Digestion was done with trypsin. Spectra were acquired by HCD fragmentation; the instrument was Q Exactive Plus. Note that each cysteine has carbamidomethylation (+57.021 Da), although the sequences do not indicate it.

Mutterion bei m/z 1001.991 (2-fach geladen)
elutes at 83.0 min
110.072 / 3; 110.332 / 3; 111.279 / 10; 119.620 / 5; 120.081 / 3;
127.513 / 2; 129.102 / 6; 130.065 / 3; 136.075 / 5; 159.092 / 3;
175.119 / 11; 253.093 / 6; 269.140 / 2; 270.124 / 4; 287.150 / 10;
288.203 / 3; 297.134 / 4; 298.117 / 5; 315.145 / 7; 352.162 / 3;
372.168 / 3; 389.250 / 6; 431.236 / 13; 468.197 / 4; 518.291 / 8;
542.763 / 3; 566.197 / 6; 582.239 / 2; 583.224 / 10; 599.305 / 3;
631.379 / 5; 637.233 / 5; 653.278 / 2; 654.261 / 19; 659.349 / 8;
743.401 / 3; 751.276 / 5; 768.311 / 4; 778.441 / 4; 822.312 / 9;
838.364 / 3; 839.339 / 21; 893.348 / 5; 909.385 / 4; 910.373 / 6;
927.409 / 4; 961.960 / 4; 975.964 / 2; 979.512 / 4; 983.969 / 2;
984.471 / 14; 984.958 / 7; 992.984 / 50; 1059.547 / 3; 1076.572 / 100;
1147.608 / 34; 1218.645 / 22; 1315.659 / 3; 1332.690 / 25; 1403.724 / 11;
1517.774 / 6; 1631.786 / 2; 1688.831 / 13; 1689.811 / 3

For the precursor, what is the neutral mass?
Evaluating 2 × (m/z − 1.00728) gives 2001.967 Da.

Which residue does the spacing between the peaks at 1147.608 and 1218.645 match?
A residue mass of 71.037, that of alanine (A), matches the observed gap of 71.037.

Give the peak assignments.
175.12,y1 +R
288.20,y2 +L
389.25,y3 +T
518.29,y4 +E
631.38,y5 +I
778.44,y6 +F
979.51,y8 +SN
1076.57,y9 +P
1147.61,y10 +A
1218.65,y11 +A
1332.69,y12 +N
1403.72,y13 +A
1517.77,y14 +N
1688.83,y16 +GN
315.15,b2 +QW
372.17,b3 +G
927.41,b9
1059.55,y9-17
1315.66,y12-17
297.13,b2-18
298.12,b2-17
468.20,b4-18
582.24,b5-18
583.22,b5-17
653.28,b6-18
654.26,b6-17
768.31,b7-17
838.36,b8-18
839.34,b8-17
909.39,b9-18
910.37,b9-17
287.15,a2
992.98,p-18^2+
120.08,F immonium
159.09,W immonium

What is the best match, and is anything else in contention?
QWGNNANAAPSNFIETLR
Probability: 0.99

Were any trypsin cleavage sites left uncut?
Zero missed sites.

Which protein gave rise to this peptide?
CBS domain-containing protein (AXG93_2079s1210, A0A176VTJ3), residues 201 to 218; it is shared, with other genes numbering 1.